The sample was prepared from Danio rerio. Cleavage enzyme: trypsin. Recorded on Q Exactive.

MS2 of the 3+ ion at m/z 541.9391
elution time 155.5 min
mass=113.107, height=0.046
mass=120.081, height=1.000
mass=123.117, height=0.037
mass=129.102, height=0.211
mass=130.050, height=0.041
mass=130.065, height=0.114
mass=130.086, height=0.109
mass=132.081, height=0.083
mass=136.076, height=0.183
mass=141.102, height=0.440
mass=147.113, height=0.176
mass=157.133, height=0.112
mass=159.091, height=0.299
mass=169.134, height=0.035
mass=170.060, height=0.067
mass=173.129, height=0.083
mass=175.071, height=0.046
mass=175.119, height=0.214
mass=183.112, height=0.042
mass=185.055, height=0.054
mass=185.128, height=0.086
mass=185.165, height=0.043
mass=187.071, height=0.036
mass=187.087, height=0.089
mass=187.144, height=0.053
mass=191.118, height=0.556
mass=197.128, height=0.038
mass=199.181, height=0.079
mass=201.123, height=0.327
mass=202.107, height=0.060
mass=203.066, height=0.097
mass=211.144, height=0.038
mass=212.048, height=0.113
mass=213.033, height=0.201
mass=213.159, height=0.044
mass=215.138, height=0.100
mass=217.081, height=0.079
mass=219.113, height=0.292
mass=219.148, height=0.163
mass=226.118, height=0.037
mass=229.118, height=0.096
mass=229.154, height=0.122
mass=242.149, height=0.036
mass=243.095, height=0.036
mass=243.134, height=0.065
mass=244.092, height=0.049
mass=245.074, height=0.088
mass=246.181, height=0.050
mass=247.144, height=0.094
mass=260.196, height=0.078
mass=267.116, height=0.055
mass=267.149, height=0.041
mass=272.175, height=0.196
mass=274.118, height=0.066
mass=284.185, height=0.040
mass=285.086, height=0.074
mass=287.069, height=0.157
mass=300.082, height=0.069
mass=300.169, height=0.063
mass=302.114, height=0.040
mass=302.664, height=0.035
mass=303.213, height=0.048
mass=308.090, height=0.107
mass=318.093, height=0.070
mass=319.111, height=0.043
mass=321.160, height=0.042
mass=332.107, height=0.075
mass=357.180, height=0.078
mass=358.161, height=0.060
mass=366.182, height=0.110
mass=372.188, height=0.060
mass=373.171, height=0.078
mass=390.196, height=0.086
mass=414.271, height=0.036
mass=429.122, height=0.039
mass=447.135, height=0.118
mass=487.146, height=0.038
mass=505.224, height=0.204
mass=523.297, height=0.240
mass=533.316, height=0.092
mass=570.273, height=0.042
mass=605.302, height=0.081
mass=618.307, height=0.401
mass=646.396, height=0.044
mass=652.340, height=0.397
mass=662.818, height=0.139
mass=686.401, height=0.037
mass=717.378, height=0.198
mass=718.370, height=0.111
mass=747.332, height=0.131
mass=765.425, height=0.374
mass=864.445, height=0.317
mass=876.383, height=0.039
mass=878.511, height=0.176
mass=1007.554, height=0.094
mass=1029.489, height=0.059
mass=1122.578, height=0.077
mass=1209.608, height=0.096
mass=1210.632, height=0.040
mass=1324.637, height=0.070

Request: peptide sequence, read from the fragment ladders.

The precursor sits at m/z 541.9391 with charge 3+, so the neutral mass is 1622.795 Da.

For the y series, read from the C-terminus and start from water plus a proton (19.018):
y1 175.119: +156.101 = R
y2 303.213: +128.094 = K
y4 523.297: +220.084 = a gap that fits G + Y (order open)
y5 652.340: +129.043 = E
y6 765.425: +113.085 = L/I
y7 878.511: +113.086 = L/I
y8 1007.554: +129.043 = E
y9 1122.578: +115.024 = D
y10 1209.608: +87.030 = S
y11 1324.637: +115.029 = D
Remaining mass between the last y ion and MH+: 299.17 = a gap that fits L/I + W (order open)

So far the sequence reads (299.17 Da)DSDELLE(220.084 Da)KR, with masses in place of the unread parts. L = Leu or Ile.

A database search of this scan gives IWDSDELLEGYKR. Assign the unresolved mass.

The gap of 299.17 is IW, calculated 299.163.
The gap of 220.084 is GY, calculated 220.085.
Whole peptide: calculated 1622.794 Da, measured 1622.795.

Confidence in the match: almost certain, 99%
Fragment ions:
- 175.12: y1+
- 303.21: y2+
- 523.30: y4+
- 652.34: y5+
- 765.43: y6+
- 878.51: y7+
- 1007.55: y8+
- 1122.58: y9+
- 1209.61: y10+
- 605.30: y10++
- 1324.64: y11+
- 662.82: y11++
- 300.17: b2+
- 272.18: a2+
- 300.08: int. DSD-H2O
- 318.09: int. DSD
- 332.11: int. SDE
- 358.16: int. DEL
- 447.14: int. DSDE
- 136.08: immonium Y
- 159.09: immonium W
Probably co-isolated: AFFVIDQDK, charge 2, m/z 541.78; its peaks: y1+ 147.11, b2+ 219.11, b3+ 366.18, y3+ 390.20, y4+ 505.22, y5+ 618.31, y6+ 717.38, y7+ 864.45